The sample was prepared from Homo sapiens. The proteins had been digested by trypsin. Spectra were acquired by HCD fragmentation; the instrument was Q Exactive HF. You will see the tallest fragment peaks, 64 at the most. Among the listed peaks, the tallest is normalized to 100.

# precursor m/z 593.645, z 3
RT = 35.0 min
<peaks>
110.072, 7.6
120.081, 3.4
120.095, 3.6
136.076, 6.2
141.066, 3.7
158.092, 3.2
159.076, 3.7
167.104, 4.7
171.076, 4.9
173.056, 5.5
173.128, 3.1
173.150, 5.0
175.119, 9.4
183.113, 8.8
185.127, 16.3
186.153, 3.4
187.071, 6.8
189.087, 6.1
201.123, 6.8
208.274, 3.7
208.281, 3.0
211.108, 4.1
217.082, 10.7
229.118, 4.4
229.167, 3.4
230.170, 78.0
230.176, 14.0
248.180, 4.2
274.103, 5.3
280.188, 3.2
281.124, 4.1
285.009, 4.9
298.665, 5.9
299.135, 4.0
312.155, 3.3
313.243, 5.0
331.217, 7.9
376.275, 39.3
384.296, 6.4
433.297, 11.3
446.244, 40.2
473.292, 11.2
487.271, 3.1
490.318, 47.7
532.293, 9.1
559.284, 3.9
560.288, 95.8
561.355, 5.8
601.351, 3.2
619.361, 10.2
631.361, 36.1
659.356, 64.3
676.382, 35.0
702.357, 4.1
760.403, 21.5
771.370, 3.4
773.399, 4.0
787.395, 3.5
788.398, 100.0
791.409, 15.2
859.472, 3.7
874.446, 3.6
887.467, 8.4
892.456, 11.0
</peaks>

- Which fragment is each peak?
  y(1) +K(+229.16) at 376.275, y(2) +N at 490.318, y(3) +E at 619.361, y(4) +G at 676.382, y(5) +D at 791.409, y(6) +T at 892.456, b(1) +(+229.16)-T at 331.217, b(2) +D at 446.244, b(3) +N at 560.288, b(4) +V at 659.356, b(5) +E at 788.398, b(6) +V at 887.467, y(2)-NH3 at 473.292, y(3)-H2O at 601.351, y(5)-H2O at 773.399, y(6)-H2O at 874.446, b(5)-NH3 at 771.370, a(3) at 532.293, a(4) at 631.361, a(5) at 760.403, a(6) at 859.472, int. GE-CO at 159.076, int. DG at 173.056, int. VT-CO at 173.128, int. VT-H2O at 183.113, int. GE at 187.071, int. TD-CO at 189.087, int. VT at 201.123, int. VE-H2O at 211.108, int. TD at 217.082, int. VE at 229.118, int. TDG at 274.103, whole tag at 230.170

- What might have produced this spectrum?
  (+229.16)-TDNVEVTDGENK(+229.16)
Estimated confidence: near certain